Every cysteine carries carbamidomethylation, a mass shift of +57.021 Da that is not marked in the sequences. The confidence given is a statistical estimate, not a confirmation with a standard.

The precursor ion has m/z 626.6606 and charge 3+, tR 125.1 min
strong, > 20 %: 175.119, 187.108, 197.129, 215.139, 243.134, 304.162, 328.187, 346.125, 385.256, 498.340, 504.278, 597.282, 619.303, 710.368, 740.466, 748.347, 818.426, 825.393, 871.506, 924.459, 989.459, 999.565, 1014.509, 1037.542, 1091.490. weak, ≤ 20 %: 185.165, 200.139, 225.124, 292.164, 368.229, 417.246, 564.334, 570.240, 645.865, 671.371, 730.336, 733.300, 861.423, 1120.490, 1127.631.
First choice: ELSEEYKQMLELPLR
P(correct): 99%
Formula: C83H136N20O27S
Calculated monoisotopic mass: 1876.9605 Da
Precursor error: -0.3 ppm
Bonds covered: 9 of 14
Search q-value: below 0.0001
From protein: Vitellogenin-2 (vit-2, P05690)
Location: 98-112
Precursor neutral mass: 1876.960 Da
Order not shown by the fragments: E1-L2, S3-E5, L10-E11, P13-L14
Annotation: {"215.139": "a2", "385.256": "y3", "498.340": "y4", "740.466": "y6", "175.119": "y1", "999.565": "y8", "818.426": "y13++", "871.506": "y7", "243.134": "b2", "346.125": "int(SEE)", "989.459": "b8-H2O", "368.229": "y3-NH3", "570.240": "b5-H2O", "292.164": "int(YK)", "645.865": "y10++", "564.334": "y9++", "225.124": "b2-H2O", "1120.490": "b9-H2O", "733.300": "b6-H2O"}

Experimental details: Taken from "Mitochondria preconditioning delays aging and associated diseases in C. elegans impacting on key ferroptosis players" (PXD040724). The sample was taken from Caenorhabditis elegans. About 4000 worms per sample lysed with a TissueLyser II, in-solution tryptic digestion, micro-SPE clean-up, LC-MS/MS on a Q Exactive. The sample: material: whole worms; extract: tryptic digest of worm lysate. Protease for the digest: trypsin. Tandem mass spectra were obtained on Q Exactive.